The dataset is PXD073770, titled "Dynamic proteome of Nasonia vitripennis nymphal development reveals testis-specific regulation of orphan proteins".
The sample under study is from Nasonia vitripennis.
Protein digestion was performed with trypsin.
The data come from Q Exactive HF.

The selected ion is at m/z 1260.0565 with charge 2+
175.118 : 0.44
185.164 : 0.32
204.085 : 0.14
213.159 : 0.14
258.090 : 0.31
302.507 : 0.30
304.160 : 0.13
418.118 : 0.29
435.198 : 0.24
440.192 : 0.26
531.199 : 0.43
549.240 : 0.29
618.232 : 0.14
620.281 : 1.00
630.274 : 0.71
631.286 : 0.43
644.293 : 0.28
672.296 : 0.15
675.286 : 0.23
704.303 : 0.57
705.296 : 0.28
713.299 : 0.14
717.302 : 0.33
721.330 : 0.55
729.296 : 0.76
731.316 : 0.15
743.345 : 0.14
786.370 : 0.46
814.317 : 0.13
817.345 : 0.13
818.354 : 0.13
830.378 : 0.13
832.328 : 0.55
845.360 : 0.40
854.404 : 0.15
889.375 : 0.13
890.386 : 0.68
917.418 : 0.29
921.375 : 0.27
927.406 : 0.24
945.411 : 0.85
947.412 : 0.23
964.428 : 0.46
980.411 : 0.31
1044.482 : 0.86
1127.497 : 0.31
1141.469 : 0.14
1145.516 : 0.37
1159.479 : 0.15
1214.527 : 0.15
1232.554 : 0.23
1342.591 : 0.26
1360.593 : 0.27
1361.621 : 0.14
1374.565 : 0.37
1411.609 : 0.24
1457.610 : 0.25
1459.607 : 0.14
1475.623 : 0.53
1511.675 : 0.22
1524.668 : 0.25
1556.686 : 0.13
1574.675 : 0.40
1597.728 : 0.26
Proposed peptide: no confident match
Measured neutral mass: 2518.098 Da